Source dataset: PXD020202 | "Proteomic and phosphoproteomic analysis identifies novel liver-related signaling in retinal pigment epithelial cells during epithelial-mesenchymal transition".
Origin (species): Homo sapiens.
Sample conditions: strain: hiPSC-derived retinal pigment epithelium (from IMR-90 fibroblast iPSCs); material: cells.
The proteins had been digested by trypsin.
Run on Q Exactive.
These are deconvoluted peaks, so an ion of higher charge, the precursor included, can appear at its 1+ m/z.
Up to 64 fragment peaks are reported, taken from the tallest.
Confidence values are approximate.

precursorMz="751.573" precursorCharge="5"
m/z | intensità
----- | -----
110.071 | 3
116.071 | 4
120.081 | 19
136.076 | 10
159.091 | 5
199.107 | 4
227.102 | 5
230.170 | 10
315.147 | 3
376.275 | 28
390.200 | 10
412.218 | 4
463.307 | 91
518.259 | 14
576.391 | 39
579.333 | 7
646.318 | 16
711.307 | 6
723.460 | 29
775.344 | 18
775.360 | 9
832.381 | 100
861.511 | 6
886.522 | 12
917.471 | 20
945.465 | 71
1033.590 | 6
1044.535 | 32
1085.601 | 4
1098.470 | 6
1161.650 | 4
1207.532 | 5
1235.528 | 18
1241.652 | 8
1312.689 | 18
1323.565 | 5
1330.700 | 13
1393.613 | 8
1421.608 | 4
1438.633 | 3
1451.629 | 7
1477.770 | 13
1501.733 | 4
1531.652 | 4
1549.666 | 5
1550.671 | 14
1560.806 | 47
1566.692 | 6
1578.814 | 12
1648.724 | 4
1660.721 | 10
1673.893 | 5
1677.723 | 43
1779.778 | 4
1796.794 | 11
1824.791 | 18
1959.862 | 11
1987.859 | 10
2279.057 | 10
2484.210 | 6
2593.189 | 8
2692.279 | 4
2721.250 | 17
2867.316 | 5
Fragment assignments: y1 +K[+229.1629] 376.275 | y2 +S 463.307 | y3 +L 576.391 | y4 +F 723.460 | y5 +Y 886.522 | y6 +F 1033.590 | y7 +Q 1161.650 | y18 2484.210 | b1 +[+229.1629]-C[+57.0215] 390.200 | b2 +Q 518.259 | b3 +Q 646.318 | b4 +E 775.360 | b5 +G 832.381 | b6 +L 945.465 | b7 +V 1044.535 | b18 2279.057 | b20 +WQ 2593.189 | b21 +Q 2721.250 | y20-H2O 2692.279 | a6 917.471 | internal PE-CO 199.107 | internal PE 227.102 | internal WQ 315.147 | H immonium 110.071 | F immonium 120.081 | Y immonium 136.076 | W immonium 159.091 | whole tag 230.170
Assignment: [+229.1629]-C[+57.0215]QQEGLVPEGGVEEERDHWQQFYFLSK[+229.1629]
Certainty: confident, 99%
Modifications: a TMT 6/10/11-plex tag on the N-terminus, carbamidomethylation on C1 and a TMT 6/10/11-plex tag on K27; Formula: C162[13C]8H251N41[15N]2O51S; Theoretical neutral mass: 3752.8299 Da; Matched intensity: 61%; Bonds covered: 16 of 26; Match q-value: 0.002; Protein: F-box only protein 2 (FBXO2, Q9UK22); Protein positions: 92-118; Protein's organism: Homo sapiens; Measured neutral mass: 3752.829 Da